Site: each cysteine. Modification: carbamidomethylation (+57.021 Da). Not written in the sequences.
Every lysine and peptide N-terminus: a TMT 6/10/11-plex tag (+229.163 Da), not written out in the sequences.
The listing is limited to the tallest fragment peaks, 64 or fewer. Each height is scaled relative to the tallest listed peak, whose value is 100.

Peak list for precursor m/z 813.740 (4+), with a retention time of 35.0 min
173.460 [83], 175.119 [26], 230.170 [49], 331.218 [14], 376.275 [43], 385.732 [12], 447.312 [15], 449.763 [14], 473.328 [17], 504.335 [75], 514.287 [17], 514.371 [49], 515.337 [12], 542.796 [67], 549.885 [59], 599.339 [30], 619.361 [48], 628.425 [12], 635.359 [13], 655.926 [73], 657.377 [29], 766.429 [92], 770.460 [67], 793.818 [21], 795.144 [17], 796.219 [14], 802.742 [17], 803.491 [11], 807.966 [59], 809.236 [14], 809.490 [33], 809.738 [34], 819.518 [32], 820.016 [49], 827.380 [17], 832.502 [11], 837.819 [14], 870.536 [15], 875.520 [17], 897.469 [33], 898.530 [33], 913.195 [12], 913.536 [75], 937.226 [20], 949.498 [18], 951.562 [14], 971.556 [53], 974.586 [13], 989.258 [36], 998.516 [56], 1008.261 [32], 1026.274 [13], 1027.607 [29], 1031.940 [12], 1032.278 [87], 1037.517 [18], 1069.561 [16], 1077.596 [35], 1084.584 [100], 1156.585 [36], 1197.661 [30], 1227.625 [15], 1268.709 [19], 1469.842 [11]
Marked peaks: 175.119: y1 +R; 514.371: y4 +IIL; 870.536: y7 +IQD; 807.966: y11 2+; 971.556: y14 2+ +IVD; 1077.596: y16 2+ +PD; 837.819: y17 3+ +K; 875.520: y18 3+ +I; 974.586: y21 3+ +LAI; 331.218: b1 +T; 515.337: b3 +LA; 628.425: b4 +I; 549.885: b6 2+ +IK; 655.926: b8 2+ +PD; 819.518: b11 2+ +IVD; 832.502: b16 3+; 913.536: b18 3+ +QD; 809.236: p-H2O 4+; 809.490: p-NH3 4+; 230.170: cleaved tag; 809.738: p-NH3 4+ isotope; 820.016: b11 2+ isotope
Possible peptides:
1. TLAIIKPDIVDKEEEIQDIILR, probability 99%
Modified residues: only the fixed ones
Formula: C139[13C]12H258N31[15N]3O43
Monoisotopic mass: 3250.9361 Da
Share of listed intensity explained: 36%
Cleavages seen: 11 of 21
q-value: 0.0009
Organism: Homo sapiens
Observed mass: 3250.931 Da
Order not fixed by the main ion series: L2-A3, P7-D8, I9-D11, K12-E15, Q17-D18

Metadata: Species sampled: Homo sapiens. Recorded for this sample: material: sperm from semen; clinical group: normal. Digest: trypsin. MS/MS on Orbitrap Fusion, fragmentation by HCD.